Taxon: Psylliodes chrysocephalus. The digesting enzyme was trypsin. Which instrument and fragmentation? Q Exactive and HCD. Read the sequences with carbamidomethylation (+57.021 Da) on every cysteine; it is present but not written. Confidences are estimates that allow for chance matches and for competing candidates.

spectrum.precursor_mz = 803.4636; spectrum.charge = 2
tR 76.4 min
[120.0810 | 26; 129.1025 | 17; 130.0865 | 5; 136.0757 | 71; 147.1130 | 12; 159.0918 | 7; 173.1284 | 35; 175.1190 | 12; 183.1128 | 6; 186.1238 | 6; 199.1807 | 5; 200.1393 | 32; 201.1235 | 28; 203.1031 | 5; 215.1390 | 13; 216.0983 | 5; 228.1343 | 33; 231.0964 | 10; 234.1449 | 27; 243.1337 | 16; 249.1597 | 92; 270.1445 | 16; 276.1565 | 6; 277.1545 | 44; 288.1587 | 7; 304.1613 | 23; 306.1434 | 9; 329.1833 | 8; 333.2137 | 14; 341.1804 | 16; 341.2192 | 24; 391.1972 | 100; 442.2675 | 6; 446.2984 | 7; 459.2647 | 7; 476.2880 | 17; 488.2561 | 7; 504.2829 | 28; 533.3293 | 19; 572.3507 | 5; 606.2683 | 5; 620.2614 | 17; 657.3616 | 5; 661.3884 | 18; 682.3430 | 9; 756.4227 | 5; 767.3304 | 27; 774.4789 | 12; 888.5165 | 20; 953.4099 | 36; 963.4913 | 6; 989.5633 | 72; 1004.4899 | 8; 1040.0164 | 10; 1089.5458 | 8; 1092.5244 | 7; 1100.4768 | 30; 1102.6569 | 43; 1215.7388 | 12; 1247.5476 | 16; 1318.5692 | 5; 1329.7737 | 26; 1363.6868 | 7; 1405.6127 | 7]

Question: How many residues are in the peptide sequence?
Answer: A total of 14 residues.

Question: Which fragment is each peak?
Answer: 147.11 y1; 234.14 y2; 333.21 y3; 446.30 y4; 533.33 y5; 661.39 y6; 774.48 y7; 888.52 y8; 989.56 y9; 1102.66 y10; 1215.74 y11; 1329.77 y12; 277.15 b2; 391.20 b3; 504.28 b4; 129.10 y1-H2O; 130.09 y1-NH3; 249.16 a2; 476.29 a4; 173.13 internal SL-CO; 183.11 internal SL-H2O; 200.14 internal IN-CO; 201.12 internal SL; 215.14 internal LT; 216.10 internal TN; 228.13 internal IN; 329.18 internal LTN; 341.22 internal INL; 442.27 internal NLLT; 136.08 Y immonium

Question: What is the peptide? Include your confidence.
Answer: YINLLTNIQSLVSK
Conf.: confident, 99%

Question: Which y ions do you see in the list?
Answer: y1, y2, y3, y4, y5, y6, y7, y8, y9, y10, y11 and y12.